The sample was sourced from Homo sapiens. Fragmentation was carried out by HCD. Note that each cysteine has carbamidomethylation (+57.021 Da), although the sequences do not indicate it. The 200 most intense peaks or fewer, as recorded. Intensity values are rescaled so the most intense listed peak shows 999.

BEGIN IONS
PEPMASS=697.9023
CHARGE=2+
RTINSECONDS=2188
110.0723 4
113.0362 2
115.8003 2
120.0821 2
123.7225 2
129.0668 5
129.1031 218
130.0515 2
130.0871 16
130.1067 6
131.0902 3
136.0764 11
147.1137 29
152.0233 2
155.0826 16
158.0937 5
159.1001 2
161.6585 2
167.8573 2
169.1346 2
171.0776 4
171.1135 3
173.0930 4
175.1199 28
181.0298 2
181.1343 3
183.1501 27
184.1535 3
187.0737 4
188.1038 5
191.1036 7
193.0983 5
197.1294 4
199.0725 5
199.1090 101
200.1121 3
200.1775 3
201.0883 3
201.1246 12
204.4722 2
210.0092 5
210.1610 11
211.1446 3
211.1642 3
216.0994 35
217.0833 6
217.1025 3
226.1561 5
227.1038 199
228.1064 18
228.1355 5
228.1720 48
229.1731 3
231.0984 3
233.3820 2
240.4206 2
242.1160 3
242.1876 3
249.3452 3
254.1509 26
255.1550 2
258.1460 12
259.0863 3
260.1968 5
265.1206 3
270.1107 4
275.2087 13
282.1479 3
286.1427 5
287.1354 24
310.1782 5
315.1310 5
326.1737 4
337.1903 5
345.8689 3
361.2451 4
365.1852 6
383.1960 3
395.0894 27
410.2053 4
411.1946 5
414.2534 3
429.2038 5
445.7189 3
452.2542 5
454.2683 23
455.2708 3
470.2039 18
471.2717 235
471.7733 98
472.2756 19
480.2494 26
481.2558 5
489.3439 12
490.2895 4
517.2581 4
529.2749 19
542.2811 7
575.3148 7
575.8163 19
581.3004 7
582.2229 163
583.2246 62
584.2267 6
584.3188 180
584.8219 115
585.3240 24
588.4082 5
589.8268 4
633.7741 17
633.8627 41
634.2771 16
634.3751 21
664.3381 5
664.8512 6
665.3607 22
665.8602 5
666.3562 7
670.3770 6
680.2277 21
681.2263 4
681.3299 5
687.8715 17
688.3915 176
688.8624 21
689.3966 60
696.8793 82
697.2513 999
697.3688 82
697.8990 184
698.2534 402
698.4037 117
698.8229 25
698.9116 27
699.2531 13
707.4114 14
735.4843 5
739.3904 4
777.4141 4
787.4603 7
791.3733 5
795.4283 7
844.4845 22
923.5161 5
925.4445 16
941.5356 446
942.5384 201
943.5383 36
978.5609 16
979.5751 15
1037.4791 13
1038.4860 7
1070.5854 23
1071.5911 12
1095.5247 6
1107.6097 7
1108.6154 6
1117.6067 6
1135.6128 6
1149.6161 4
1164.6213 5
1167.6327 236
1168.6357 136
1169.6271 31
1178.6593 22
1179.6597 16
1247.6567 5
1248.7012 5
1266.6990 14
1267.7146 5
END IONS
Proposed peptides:
- KVPEPGVPTETIK | very strong, 99%
PTMs: none | Formula: C63H107N15O20 | Mass error: +6.0 ppm | Protein's organism: Homo sapiens | Measured neutral mass: 1393.790 Da | Order not shown by the fragments: P8-T9
Annotation:
* 129.1031 = y1-H2O
* 130.0871 = y1-NH3
* 130.1067 = y1-H2O isotope
* 131.0902 = y1-NH3 isotope
* 147.1137 = y1
* 155.0826 = int. PG
* 169.1346 = int. VP-CO
* 171.1135 = int. PT-CO
* 197.1294 = int. VP
* 199.1090 = int. PT
* 200.1121 = int. PT isotope
* 200.1775 = a2
* 210.1610 = b2-H2O
* 211.1446 = b2-NH3
* 211.1642 = b2-H2O isotope
* 227.1038 = int. PE
* 228.1064 = int. PE isotope
* 228.1720 = b2
* 229.1731 = b2 isotope
* 231.0984 = int. TE
* 242.1876 = y2-H2O
* 254.1509 = int. PGV
* 255.1550 = int. PGV isotope
* 260.1968 = y2
* 326.1737 = int. VPE
* 361.2451 = y3
* 383.1960 = int. EPGV
* 429.2038 = int. PTET
* 452.2542 = int. PGVPT
* 454.2683 = b4
* 455.2708 = b4 isotope
* 471.2717 = y9^2+
* 471.7733 = y9^2+ isotope
* 472.2756 = y4-H2O
* 480.2494 = int. PEPGV
* 481.2558 = int. PEPGV isotope
* 490.2895 = y4
* 542.2811 = int. PTETI
* 575.3148 = y11-H2O^2+
* 581.3004 = int. PGVPTE
* 584.3188 = y11^2+
* 584.8219 = y11^2+ isotope
* 585.3240 = y11^2+ 2nd isotope
* 633.8627 = y12^2+
* 670.3770 = y6-H2O
* 688.3915 = y6
* 689.3966 = y6 isotope
* 697.8990 = precursor^2+
* 698.4037 = precursor^2+ isotope
* 698.9116 = precursor^2+ 2nd isotope
* 707.4114 = b7
* 787.4603 = y7
* 844.4845 = y8
* 923.5161 = y9-H2O
* 941.5356 = y9
* 942.5384 = y9 isotope
* 943.5383 = y9 2nd isotope
* 1070.5854 = y10
* 1071.5911 = y10 isotope
* 1107.6097 = a11
* 1108.6154 = a11 isotope
* 1117.6067 = b11-H2O
* 1135.6128 = b11
* 1149.6161 = y11-H2O
* 1167.6327 = y11
* 1168.6357 = y11 isotope
* 1248.7012 = b12
* 1266.6990 = y12